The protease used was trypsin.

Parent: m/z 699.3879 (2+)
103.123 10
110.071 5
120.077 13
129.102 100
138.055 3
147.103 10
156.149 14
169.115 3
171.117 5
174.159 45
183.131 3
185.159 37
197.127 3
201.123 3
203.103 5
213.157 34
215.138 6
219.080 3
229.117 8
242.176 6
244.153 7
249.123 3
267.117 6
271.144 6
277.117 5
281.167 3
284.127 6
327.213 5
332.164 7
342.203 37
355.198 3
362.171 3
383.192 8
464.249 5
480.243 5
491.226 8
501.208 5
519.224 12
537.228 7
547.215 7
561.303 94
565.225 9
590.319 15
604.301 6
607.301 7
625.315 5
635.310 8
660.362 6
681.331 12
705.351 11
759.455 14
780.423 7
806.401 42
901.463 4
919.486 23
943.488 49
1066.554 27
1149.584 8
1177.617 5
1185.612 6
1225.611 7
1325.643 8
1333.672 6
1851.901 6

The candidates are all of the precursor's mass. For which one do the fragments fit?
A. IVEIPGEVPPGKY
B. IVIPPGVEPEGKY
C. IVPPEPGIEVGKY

The answer is A. For the b and y ions, the match counts are 7 for A, 2 for B and 2 for C.

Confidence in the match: almost certain
Explained peaks:
ion	m/z
y4	464.249
y5	561.303
y6	660.362
y9	943.488
y11	1185.612
b2	213.157
b3	342.203
internal PGEV	383.192
internal PGEVP	480.243